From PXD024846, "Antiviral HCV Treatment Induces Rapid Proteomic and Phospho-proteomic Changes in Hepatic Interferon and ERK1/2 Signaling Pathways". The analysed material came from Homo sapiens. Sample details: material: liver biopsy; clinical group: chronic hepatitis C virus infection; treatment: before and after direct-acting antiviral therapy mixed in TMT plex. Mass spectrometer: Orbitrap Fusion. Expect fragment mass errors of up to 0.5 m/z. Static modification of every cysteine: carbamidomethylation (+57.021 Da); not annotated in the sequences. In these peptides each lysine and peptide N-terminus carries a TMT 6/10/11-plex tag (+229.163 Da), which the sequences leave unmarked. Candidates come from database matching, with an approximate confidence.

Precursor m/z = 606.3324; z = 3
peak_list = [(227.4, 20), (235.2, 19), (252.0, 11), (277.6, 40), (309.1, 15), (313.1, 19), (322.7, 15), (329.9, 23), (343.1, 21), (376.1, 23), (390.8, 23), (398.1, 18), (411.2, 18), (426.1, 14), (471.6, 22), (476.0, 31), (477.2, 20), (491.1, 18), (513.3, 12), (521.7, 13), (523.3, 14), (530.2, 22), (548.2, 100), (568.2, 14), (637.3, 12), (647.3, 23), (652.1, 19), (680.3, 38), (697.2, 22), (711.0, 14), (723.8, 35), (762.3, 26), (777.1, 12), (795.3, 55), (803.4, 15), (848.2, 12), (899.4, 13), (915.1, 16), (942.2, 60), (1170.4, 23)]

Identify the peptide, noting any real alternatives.
T(ph)LGVDFIDVATK
Match probability: 0.99
Close rivals: none

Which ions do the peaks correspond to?
376.1	y1
398.1	b5(2+)
426.1	b2-H3PO4
471.6	b6(2+)
477.2	y2
530.2	y3-H2O
548.2	y3
647.3	y4
680.3	b4
697.2	b5-H3PO4
762.3	y5
795.3	b5
942.2	b6
1170.4	b8

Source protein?
Carbamoyl-phosphate synthase [ammonia], mitochondrial (CPS1, P31327), residues 1270 to 1281.